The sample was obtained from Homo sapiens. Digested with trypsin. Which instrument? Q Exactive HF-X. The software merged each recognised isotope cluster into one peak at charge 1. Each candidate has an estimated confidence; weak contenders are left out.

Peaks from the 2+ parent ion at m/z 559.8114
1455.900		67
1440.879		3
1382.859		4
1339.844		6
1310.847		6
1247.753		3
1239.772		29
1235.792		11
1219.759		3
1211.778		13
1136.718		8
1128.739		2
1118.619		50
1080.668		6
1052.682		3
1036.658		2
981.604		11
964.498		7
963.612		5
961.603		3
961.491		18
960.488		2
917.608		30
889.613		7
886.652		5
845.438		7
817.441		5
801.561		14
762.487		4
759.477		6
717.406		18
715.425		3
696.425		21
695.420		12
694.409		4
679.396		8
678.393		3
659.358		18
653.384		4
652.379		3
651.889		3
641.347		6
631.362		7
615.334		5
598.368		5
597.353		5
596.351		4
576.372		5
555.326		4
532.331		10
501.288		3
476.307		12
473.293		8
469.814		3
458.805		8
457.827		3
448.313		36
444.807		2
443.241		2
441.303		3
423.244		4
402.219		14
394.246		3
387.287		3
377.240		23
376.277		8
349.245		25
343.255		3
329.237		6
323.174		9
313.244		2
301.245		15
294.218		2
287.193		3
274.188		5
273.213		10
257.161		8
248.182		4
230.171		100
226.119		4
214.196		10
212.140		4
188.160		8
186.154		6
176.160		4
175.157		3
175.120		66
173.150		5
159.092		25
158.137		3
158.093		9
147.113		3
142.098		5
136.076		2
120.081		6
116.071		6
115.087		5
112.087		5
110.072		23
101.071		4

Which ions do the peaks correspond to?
[(175.120, "y1"), (274.188, "y2"), (717.406, "y6"), (287.193, "b1"), (402.219, "b2"), (501.288, "b3"), (659.358, "b5"), (845.438, "b6"), (158.093, "y1-NH3"), (257.161, "y2-NH3"), (443.241, "y3-NH3"), (641.347, "b5-H2O"), (473.293, "a3"), (631.362, "a5"), (817.441, "a6"), (1118.619, "precursor"), (112.087, "immonium R-NH3"), (159.092, "immonium W"), (230.171, "tag ion")]

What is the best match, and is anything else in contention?
[+229.1629]-GDVGTWVR [strong]

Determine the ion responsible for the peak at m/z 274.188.
At m/z 274.188: y2, corresponding to the last 2 residues (VR), charge 1+.

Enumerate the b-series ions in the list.
b1, b2, b3, b5 and b6.

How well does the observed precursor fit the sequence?
Error 0.0 ppm vs. calculated m/z 559.8114.